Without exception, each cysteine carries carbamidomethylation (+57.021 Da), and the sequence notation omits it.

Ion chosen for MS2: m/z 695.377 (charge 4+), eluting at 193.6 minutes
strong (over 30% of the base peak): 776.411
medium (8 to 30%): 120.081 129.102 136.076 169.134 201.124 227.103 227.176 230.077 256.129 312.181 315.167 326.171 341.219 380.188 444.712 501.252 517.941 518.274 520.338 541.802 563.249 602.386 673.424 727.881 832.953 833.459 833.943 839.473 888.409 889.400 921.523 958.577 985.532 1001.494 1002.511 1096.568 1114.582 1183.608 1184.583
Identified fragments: {"312.181": "y2+ +HR", "839.473": "y7+", "1096.568": "y9+ +EQ", "1183.608": "y10+ +S", "727.881": "y13++ +SAL", "776.411": "y14++ +P", "517.941": "y14+++", "832.953": "y15++ +L", "563.249": "b5+", "888.409": "b8+ +PVE", "1001.494": "b9+ +L", "1114.582": "b10+ +L", "520.338": "y4-H2O+", "201.124": "internal-SL", "227.176": "internal-LL", "256.129": "internal-PSA", "326.171": "internal-PVE", "518.274": "y14+++ iso1", "833.459": "y15++ iso1"}
Likeliest peptide: M(+15.99)SSLQPVELLLPSALSEQTEALIHR (confidence 0.90)
PTMs: oxidation on M1 | Molecular formula: C121H204N32O40S | Theoretical neutral mass: 2777.4633 Da | Intensity explained: 60% | Species: Homo sapiens

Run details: Sample: Homo sapiens. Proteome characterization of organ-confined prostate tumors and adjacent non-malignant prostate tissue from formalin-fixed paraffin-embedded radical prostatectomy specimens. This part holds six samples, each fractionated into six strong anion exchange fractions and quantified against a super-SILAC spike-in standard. The sample: material: prostate tissue, FFPE radical prostatectomy; extract: whole cell protein extract, FASP digest; method: super-SILAC spike-in, SAX fractionation, Q Exactive. Cleavage enzyme: trypsin. Note that fragmentation was by HCD.